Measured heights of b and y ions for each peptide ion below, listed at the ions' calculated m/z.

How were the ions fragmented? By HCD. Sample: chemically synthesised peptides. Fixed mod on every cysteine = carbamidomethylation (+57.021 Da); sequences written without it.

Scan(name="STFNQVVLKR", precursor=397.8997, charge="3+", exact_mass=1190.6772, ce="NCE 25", masses=[175.119, 189.087, 258.187, 303.214, 307.721, 371.750, 416.298, 428.772, 502.306, 515.366, 552.830, 578.257, 614.435, 742.493, 856.536], heights=[5.0, 17.0, 2.0, 4.0, 1.0, 5.0, 13.0, 35.0, 100.0, 24.0, 12.0, 2.0, 16.0, 10.0, 4.0], annotation=["y1", "b2", "y4^2+", "y2", "y5^2+", "y6^2+", "y3", "y7^2+", "y8^2+", "y4", "y9^2+", "b5", "y5", "y6", "y7"])

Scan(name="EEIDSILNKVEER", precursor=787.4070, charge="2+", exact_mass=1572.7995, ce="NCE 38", masses=[175.119, 259.092, 304.162, 372.177, 387.709, 433.204, 444.251, 487.203, 500.793, 532.273, 544.309, 574.235, 601.822, 658.364, 660.367, 687.320, 722.886, 774.410, 887.495, 1000.579, 1087.611, 1202.638, 1315.722], heights=[34.0, 76.0, 45.0, 7.0, 3.0, 20.0, 6.0, 4.0, 3.0, 29.0, 11.0, 8.0, 8.0, 6.0, 28.0, 2.0, 2.0, 70.0, 100.0, 26.0, 50.0, 57.0, 16.0], annotation=["y1", "b2", "y2", "b3", "y6^2+", "y3", "y7^2+", "b4", "y8^2+", "y4", "y9^2+", "b5", "y10^2+", "y11^2+", "y5", "b6", "y12^2+", "y6", "y7", "y8", "y9", "y10", "y11"])

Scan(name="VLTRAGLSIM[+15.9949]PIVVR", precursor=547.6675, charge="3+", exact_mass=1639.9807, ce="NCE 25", masses=[175.119, 213.160, 274.187, 292.200, 365.718, 373.256, 399.745, 422.260, 456.287, 486.340, 529.805, 583.393, 598.367, 711.451, 714.921, 730.428, 771.463, 798.483, 843.512, 911.567, 1058.603], heights=[2.0, 5.0, 1.0, 13.0, 16.0, 5.0, 4.0, 3.0, 5.0, 3.0, 9.0, 100.0, 1.0, 7.0, 16.0, 19.0, 5.0, 21.0, 1.0, 20.0, 6.0], annotation=["y1", "b2", "y2", "y5^2+", "y6^2+", "y3", "b8^2+", "y7^2+", "b9^2+", "y4", "b10^2+", "y5", "b6", "b7", "y13^2+", "y6", "y14^2+", "b8", "y7", "b9", "b10"])